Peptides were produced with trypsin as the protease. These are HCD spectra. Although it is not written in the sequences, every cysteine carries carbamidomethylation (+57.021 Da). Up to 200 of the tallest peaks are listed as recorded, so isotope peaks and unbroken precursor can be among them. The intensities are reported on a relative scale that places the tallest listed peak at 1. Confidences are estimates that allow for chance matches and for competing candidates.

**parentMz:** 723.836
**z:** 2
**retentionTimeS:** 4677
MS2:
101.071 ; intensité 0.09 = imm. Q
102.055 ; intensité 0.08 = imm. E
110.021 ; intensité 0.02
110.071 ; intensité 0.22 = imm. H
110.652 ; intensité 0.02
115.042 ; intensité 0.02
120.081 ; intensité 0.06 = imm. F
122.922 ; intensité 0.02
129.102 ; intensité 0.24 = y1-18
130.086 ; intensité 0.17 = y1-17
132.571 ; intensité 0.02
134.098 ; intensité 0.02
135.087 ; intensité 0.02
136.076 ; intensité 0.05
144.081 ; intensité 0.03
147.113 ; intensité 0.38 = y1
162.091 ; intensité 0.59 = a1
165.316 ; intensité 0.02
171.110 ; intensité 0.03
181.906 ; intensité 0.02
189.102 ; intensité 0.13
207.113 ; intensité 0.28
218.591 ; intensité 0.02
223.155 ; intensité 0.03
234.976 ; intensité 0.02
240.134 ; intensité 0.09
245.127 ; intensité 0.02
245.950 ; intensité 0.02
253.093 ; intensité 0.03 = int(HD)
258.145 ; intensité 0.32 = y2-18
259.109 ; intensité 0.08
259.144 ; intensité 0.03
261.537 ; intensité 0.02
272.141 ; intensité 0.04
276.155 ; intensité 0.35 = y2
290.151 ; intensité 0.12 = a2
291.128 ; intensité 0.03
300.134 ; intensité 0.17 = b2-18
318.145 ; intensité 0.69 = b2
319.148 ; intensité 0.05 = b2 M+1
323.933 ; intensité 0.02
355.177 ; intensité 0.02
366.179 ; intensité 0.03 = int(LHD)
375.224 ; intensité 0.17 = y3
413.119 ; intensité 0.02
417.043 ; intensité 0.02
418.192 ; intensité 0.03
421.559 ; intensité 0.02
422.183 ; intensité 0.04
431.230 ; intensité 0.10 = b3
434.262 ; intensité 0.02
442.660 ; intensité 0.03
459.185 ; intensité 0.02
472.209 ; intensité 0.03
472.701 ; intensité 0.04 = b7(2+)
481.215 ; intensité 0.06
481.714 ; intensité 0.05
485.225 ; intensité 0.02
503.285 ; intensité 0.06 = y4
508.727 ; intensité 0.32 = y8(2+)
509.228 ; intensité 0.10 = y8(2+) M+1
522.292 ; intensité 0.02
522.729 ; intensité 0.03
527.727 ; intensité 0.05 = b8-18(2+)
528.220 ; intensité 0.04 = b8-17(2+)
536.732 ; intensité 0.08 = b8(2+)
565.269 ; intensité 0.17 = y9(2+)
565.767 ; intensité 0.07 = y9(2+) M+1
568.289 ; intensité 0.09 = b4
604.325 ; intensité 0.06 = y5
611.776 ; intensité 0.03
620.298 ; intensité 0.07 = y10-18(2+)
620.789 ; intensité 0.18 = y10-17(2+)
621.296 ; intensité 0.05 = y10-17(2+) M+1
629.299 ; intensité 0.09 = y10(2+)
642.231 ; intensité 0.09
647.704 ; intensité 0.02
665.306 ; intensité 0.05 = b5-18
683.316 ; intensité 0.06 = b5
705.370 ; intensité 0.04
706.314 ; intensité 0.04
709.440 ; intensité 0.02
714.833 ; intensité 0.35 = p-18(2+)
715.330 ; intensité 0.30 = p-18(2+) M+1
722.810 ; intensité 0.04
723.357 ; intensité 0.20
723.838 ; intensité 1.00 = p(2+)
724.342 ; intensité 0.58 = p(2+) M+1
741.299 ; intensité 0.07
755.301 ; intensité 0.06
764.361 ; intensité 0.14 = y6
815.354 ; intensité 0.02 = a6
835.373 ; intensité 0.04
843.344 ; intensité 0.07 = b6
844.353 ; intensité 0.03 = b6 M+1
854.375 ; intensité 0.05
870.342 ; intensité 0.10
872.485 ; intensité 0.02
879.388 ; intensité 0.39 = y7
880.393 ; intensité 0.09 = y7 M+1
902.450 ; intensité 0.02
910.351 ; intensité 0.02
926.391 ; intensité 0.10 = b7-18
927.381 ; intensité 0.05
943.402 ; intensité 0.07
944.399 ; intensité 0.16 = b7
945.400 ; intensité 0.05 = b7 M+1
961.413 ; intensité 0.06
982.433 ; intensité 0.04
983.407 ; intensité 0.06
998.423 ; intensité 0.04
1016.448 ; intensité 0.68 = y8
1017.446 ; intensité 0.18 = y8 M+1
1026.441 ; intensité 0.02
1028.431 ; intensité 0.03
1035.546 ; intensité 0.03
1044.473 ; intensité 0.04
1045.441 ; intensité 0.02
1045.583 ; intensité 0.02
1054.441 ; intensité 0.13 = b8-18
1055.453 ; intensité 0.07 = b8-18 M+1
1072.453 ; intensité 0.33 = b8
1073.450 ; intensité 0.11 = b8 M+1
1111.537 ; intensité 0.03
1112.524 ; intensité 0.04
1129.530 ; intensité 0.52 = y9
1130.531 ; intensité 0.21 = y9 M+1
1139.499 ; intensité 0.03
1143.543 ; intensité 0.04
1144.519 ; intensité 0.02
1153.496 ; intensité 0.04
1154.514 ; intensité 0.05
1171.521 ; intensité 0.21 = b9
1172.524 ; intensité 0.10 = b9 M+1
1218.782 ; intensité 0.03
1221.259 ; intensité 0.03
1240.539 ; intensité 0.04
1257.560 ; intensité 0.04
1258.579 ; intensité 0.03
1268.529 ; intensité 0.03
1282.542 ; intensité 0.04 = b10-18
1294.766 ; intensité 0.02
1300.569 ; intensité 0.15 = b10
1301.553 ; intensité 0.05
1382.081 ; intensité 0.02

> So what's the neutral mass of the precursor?
The neutral mass is 1445.657 Da, from (m/z − 1.00728) × 2.

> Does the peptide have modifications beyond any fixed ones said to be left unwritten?
Yes. Mods: acetylation on the N-terminus.

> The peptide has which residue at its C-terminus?
Lysine (K)

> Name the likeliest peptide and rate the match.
{"[Acetyl]-FQLHDCTQVEK": 0.99}

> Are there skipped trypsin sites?
Missed sites: 0.

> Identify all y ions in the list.
y1, y2, y3, y4, y5, y6, y7, y8, y9 and y10.

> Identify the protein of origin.
Receptor-type tyrosine-protein phosphatase C (PTPRC, P08575), residues 306 to 316.

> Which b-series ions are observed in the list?
b2, b3, b4, b5, b6, b7, b8, b9 and b10.